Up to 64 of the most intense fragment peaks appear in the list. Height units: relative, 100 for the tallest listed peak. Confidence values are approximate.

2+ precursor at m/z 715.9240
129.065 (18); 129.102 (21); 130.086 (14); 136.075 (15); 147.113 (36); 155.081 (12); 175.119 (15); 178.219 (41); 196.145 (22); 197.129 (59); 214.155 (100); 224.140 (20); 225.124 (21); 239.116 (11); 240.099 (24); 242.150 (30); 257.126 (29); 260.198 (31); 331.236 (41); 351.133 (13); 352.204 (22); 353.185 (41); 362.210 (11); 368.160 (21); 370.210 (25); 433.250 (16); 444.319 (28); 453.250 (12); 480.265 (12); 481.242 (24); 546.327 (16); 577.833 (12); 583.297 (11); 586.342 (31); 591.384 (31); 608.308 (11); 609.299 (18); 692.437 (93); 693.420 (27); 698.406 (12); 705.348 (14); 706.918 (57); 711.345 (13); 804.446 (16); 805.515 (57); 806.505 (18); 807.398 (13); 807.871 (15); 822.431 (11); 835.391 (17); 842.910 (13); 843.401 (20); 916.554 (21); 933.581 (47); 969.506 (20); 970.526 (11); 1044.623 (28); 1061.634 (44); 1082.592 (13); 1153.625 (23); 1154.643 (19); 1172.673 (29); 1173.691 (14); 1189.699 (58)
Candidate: QIQQQITFLALK
Probability correct: 99%
Modifications: none
Molecular formula: C66H111N17O18
Observed mass: 1429.833 Da
Annotated peaks: y1-H2O 129.102 | y1-NH3 130.086 | y1 147.113 | a2 214.155 | b2-H2O 224.140 | b2-NH3 225.124 | b2 242.150 | internal-QQ 257.126 | y2 260.198 | y3 331.236 | b3-H2O 352.204 | b3-NH3 353.185 | internal-ITF 362.210 | b3 370.210 | y4 444.319 | b4-H2O 480.265 | b4-NH3 481.242 | y10-H2O^2 586.342 | y5 591.384 | b5-H2O 608.308 | b5-NH3 609.299 | y6 692.437 | precursor-H2O^2 706.918 | y7 805.515 | y8-NH3 916.554 | y8 933.581 | b8-H2O 969.506 | y9-NH3 1044.623 | y9 1061.634 | b9-H2O 1082.592 | b10-H2O 1153.625 | y10-NH3 1172.673 | y10 1189.699

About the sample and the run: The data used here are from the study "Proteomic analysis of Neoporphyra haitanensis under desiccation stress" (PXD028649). Species: Pyropia haitanensis. Experimental condition: material: thalli; treatment: hydrated (control). Digestion was done with trypsin. MS2 spectra: HCD, acquired on Orbitrap Fusion Lumos.